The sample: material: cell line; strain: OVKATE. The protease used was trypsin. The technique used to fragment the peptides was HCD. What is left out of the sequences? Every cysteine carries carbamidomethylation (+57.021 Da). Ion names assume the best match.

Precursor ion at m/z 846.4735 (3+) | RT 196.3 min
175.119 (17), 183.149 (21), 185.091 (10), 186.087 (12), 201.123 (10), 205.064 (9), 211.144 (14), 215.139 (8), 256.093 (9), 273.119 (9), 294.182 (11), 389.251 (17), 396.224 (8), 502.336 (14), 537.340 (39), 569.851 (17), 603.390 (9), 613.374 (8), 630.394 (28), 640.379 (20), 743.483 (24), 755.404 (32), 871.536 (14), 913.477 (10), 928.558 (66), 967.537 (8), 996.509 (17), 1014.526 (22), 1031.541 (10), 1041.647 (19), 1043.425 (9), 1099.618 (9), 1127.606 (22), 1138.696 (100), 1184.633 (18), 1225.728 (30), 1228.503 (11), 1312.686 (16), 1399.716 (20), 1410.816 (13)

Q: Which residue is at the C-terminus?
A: R = arginine.

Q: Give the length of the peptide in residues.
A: A total of 23 residues.

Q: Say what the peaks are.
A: 175.119 is y1 | 389.251 is y3 | 502.336 is y4 | 630.394 is y5 | 743.483 is y6 | 871.536 is y7 | 928.558 is y8 | 1041.647 is y9 | 1138.696 is y10 | 569.851 is y10^2 | 1225.728 is y11 | 613.374 is y11^2 | 1410.816 is y13 | 640.379 is b5 | 755.404 is b6 | 913.477 is b8 | 1014.526 is b9 | 1127.606 is b10 | 1184.633 is b11 | 1312.686 is b12 | 1399.716 is b13 | 996.509 is b9-H2O | 1099.618 is a10 | 183.149 is internal PL-CO | 185.091 is internal SP | 186.087 is internal GQ | 211.144 is internal PL | 215.139 is internal TL | 273.119 is internal GQS | 396.224 is internal PLGQ

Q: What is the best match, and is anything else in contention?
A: LRQLEN[Deamidated]GTTLGQSPLGQIQLTIR
ID confidence: 99%

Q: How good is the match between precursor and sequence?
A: The expected m/z is 846.4730, making the error +0.5 ppm.

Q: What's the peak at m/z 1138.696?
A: The m/z 1138.696 peak is y10, meaning the last 10 residues (PLGQIQLTIR), charge 1+.

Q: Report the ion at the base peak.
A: mz=1138.696; ion=y10; description=the last 10 residues (PLGQIQLTIR), charge 1+

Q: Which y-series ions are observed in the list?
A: y1, y3, y4, y5, y6, y7, y8, y9, y10, y11 and y13.